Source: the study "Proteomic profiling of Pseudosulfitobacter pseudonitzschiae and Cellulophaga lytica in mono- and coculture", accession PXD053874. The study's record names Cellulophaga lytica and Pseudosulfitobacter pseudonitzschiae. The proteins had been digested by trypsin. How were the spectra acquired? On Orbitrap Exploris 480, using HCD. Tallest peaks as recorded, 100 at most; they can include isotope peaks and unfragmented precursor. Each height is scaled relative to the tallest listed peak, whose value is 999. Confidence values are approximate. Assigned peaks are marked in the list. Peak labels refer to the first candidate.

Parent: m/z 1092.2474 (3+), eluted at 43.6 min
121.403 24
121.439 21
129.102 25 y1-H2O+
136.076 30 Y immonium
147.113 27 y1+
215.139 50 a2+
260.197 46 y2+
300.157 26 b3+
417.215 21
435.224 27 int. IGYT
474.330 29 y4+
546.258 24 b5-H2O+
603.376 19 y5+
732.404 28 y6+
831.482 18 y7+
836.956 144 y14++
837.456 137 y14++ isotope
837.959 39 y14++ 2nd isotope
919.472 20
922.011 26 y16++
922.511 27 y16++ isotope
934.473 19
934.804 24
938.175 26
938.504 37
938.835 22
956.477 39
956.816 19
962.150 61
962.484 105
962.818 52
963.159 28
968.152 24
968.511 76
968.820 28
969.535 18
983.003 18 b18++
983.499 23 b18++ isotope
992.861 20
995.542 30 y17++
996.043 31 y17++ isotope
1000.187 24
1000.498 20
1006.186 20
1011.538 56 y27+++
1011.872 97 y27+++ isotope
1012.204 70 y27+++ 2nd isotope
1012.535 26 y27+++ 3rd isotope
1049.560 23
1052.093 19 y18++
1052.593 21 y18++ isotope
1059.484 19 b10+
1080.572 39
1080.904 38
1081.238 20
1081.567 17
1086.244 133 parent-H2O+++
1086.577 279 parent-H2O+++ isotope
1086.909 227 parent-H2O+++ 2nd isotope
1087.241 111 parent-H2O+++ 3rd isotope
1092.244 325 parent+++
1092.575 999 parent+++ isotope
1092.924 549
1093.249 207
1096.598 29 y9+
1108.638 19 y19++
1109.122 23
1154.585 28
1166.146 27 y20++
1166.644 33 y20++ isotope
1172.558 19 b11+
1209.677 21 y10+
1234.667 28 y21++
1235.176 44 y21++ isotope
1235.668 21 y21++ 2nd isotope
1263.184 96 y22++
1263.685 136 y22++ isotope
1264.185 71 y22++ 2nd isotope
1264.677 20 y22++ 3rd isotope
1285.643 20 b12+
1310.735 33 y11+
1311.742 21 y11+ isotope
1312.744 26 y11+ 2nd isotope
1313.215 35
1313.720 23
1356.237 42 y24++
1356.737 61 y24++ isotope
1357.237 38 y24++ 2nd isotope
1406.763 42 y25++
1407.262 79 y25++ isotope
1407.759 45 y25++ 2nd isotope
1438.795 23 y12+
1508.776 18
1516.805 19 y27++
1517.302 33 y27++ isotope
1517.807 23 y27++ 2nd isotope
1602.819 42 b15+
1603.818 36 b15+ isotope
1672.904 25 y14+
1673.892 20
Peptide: EIGYTSVGHDIIFGLPHQTLQHVEETILK [very strong, 99%]
Formula: C149H232N38O45
Precursor mass error: +5.2 ppm
Matched intensity: 71%
Backbone bonds with an ion: 22 of 28
Precursor neutral mass: 3273.720 Da
Order not fixed by the main ion series: E1-I2, S6-V7, G14-L15, P16-H17, Q21-H22, T26-I27